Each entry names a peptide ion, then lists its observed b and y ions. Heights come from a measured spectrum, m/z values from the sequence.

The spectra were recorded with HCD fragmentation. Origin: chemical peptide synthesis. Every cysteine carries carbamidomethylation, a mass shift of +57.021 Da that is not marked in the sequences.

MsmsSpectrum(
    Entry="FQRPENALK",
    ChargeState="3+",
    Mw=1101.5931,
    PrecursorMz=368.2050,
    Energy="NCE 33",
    data=[
    (147.113, 100, "y1"),
    (216.621, 8, "b3^2"),
    (260.197, 29, "y2"),
    (276.134, 7, "b2"),
    (331.234, 8, "y3"),
    (336.190, 6, "y6^2"),
    (386.690, 8, "b6^2"),
    (414.240, 22, "y7^2"),
    (432.235, 12, "b3"),
    (445.277, 7, "y4"),
    (478.270, 36, "y8^2"),
    (574.320, 4, "y5"),
    (658.331, 16, "b5"),
    (671.372, 17, "y6"),
    (772.374, 26, "b6"),
    (843.411, 7, "b7")
]
)

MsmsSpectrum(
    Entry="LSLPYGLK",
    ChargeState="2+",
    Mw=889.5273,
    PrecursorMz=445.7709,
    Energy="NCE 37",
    data=[
    (147.113, 20, "y1"),
    (201.123, 26, "b2"),
    (260.197, 10, "y2"),
    (289.171, 11, "y5^2"),
    (314.207, 1, "b3"),
    (317.218, 57, "y3"),
    (345.713, 1, "y6^2"),
    (480.282, 28, "y4"),
    (577.334, 100, "y5"),
    (631.345, 1, "b6"),
    (690.419, 13, "y6"),
    (777.451, 15, "y7")
]
)

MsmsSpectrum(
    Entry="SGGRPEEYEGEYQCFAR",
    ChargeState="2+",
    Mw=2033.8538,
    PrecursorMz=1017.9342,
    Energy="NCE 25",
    data=[
    (175.119, 41, "y1"),
    (358.183, 100, "b4"),
    (584.279, 64, "b6"),
    (713.321, 48, "b7"),
    (821.826, 16, "b14^2"),
    (839.346, 15, "y13^2"),
    (844.377, 73, "y6"),
    (945.907, 24, "y15^2"),
    (973.420, 22, "y7"),
    (974.418, 17, "y16^2"),
    (1005.427, 99, "b9"),
    (1030.441, 89, "y8"),
    (1159.484, 16, "y9"),
    (1191.491, 56, "b11"),
    (1322.547, 51, "y10"),
    (1354.555, 19, "b12"),
    (1451.590, 44, "y11"),
    (1677.685, 57, "y13"),
    (1860.749, 15, "b16")
]
)

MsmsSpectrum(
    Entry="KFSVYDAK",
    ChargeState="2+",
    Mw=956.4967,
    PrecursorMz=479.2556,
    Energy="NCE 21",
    data=[
    (147.113, 7, "y1"),
    (218.150, 100, "y2"),
    (276.171, 9, "b2"),
    (333.177, 2, "y3"),
    (363.203, 1, "b3"),
    (370.684, 1, "b6^2"),
    (415.208, 1, "y7^2"),
    (462.271, 1, "b4"),
    (496.240, 3, "y4"),
    (595.309, 2, "y5"),
    (625.334, 1, "b5"),
    (682.341, 17, "y6"),
    (740.361, 35, "b6"),
    (811.398, 3, "b7"),
    (829.409, 30, "y7")
]
)

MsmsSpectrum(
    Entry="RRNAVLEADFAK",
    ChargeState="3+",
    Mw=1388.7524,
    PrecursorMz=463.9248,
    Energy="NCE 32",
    data=[
    (147.113, 17, "y1"),
    (214.130, 1, "b3^2"),
    (218.150, 5, "y2"),
    (249.648, 1, "b4^2"),
    (355.725, 1, "b6^2"),
    (365.218, 5, "y3"),
    (420.246, 8, "b7^2"),
    (427.252, 1, "b3"),
    (455.764, 5, "b8^2"),
    (513.278, 100, "b9^2"),
    (551.282, 2, "y5"),
    (586.812, 13, "b10^2"),
    (622.331, 9, "b11^2"),
    (793.409, 2, "y7"),
    (1025.549, 1, "b9")
]
)